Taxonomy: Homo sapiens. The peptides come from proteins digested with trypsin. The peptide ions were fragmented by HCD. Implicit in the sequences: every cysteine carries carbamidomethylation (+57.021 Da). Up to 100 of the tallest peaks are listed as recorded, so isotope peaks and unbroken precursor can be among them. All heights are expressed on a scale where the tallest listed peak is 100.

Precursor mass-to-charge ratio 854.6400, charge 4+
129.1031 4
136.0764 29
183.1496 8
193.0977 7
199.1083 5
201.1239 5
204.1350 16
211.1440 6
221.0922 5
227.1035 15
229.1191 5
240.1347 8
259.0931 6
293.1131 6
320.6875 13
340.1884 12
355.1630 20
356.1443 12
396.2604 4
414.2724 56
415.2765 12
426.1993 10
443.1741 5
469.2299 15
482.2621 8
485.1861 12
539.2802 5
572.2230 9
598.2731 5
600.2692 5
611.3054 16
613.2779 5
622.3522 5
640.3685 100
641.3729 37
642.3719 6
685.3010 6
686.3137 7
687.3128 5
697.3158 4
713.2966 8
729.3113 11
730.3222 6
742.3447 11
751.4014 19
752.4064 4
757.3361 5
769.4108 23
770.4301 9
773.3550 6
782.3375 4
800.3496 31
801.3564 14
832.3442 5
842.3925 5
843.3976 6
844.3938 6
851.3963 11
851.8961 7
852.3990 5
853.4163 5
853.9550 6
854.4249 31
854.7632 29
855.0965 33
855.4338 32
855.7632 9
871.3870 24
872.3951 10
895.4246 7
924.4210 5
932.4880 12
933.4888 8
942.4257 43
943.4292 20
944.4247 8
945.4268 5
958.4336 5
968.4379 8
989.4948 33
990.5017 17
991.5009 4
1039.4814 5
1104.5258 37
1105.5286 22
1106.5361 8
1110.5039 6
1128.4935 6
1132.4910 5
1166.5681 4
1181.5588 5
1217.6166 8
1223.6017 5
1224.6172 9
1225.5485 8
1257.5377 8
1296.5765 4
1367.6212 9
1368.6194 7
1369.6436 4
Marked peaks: 204.1350 [y2] | 414.2724 [y4] | 640.3685 [y6] | 320.6875 [y6^2] | 769.4108 [y7] | 989.4948 [y9] | 1104.5258 [y10] | 1217.6166 [y11] | 851.3963 [y15^2] | 968.4379 [y17^2] | 240.1347 [b3] | 482.2621 [b5] | 611.3054 [b6] | 742.3447 [b7] | 871.3870 [b8] | 942.4257 [b9] | 1039.4814 [b10] | 1181.5588 [b12] | 1296.5765 [b13] | 1367.6212 [b14] | 129.1031 [y1-H2O] | 396.2604 [y4-H2O] | 622.3522 [y6-H2O] | 751.4014 [y7-H2O] | 842.3925 [y15-H2O^2] | 924.4210 [b9-H2O] | 843.3976 [a8] | 183.1496 [internal-PL-CO] | 193.0977 [internal-GY-CO] | 199.1083 [internal-PE-CO] | 201.1239 [internal-LD-CO] | 211.1440 [internal-PL] | 221.0922 [internal-GY] | 227.1035 [internal-PE] | 229.1191 [internal-LD] | 259.0931 [internal-EE] | 293.1131 [internal-YE] | 340.1884 [internal-PLE] | 355.1630 [internal-PAAD] | 356.1443 [internal-PEE] | 426.1993 [internal-PAADA] | 469.2299 [internal-PLEE] | 485.1861 [internal-PEEE] | 539.2802 [internal-PAADAI] | 598.2731 [internal-PEEEL] | 600.2692 [internal-PLEEM] | 713.2966 [internal-PEEELD] | 729.3113 [internal-PLEEME] | 136.0764 [imm. Y] | 415.2765 [y4 M+1] | 641.3729 [y6 M+1] | 642.3719 [y6 M+2] | 752.4064 [y7-H2O M+1] | 844.3938 [a8 M+1] | 851.8961 [y15^2 M+1] | 852.3990 [y15^2 M+2] | 872.3951 [b8 M+1] | 943.4292 [b9 M+1] | 944.4247 [b9 M+2] | 945.4268 [b9 M+3] | 990.5017 [y9 M+1] | 991.5009 [y9 M+2] | 1105.5286 [y10 M+1] | 1106.5361 [y10 M+2] | 1368.6194 [b14 M+1]
Top hit: AAPLEEMEAPAADAIM[Oxidation]SPEEELDGYEPEPLGK
Probability: 99%
Formula: C147H227N33O56S2
Share of listed intensity explained: 71%
Bond coverage: 19 of 31
Protein match: Induced myeloid leukemia cell differentiation protein Mcl-1 (MCL1, Q07820)
Species: Homo sapiens
Observed mass: 3414.531 Da